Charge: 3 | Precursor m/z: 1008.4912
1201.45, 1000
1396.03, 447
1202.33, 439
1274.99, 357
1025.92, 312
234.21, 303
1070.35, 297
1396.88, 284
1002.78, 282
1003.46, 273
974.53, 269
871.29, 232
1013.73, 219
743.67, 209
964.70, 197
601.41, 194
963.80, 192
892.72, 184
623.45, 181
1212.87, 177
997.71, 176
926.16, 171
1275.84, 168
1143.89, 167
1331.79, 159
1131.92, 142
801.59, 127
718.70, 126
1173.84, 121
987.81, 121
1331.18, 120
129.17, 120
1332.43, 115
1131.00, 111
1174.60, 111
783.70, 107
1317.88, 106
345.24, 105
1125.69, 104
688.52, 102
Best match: IRSEDEEDLGNARPSAPSTLFDFLESK
ID confidence: good, 90%
Modified residues: none; Elemental formula: C130H203N35O48; Precursor error: -0.1 ppm; Share of listed intensity explained: 56%; Bond coverage: 11 of 26; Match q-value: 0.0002; From protein: Tudor domain-containing protein 3 (TDRD3, Q9H7E2); Residues: 254-280; Taxon: Homo sapiens; Observed mass: 3022.452 Da
Explained peaks:
y1-18: 129.17
y2: 234.21
y3-18: 345.24
b5: 601.41
y5: 623.45
b13^2: 743.67
b16^2: 871.29
b8: 974.53
parent-18^3: 1002.78
b19^2: 1013.73
y19^2: 1025.92
b20^2: 1070.35
b21^2: 1143.89
b22^2: 1201.45
b23^2: 1274.99
b24^2: 1331.18
b25^2: 1396.03

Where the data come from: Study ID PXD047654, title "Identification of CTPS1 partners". Sampled organism(s): Homo sapiens. Recorded for this sample: strain: HEK293T; material: cells; extract: GFP-Trap immunoprecipitate, on-bead tryptic digest. The digestion used trypsin. The mass spectrometer used was Orbitrap Fusion, with HCD as the fragmentation method. Low-resolution MS/MS; allow 0.5 m/z on fragment masses.